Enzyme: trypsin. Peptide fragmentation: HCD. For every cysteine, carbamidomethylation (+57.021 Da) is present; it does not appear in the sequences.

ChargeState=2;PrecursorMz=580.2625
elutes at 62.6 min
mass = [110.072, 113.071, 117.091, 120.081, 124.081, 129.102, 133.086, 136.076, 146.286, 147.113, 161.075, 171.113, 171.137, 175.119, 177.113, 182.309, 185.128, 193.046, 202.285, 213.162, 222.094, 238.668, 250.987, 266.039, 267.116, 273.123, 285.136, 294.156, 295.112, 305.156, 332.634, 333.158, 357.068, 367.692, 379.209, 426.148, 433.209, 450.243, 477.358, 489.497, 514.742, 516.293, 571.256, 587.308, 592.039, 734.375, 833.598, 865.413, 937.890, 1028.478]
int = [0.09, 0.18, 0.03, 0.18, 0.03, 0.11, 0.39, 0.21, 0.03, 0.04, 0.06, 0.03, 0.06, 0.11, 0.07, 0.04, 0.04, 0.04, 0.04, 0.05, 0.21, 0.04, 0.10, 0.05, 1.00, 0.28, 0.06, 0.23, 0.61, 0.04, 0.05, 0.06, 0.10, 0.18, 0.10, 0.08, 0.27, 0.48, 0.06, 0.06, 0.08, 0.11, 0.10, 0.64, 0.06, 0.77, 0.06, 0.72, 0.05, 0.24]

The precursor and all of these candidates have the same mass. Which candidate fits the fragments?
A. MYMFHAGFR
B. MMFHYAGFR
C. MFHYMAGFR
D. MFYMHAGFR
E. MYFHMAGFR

Chosen: A (MYMFHAGFR).

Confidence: 99%
Peak identities:
  267.116 a2
  734.375 y6
  865.413 y7
  587.308 y5
  295.112 b2
  450.243 y4
  433.209 y7++
  1028.478 y8
  294.156 y5++
  136.076 Y immonium
  367.692 y6++
  120.081 F immonium
  175.119 y1
  379.209 y3
  571.256 precursor-H2O++
  110.072 H immonium
  514.742 y8++
  426.148 b3
  285.136 int FH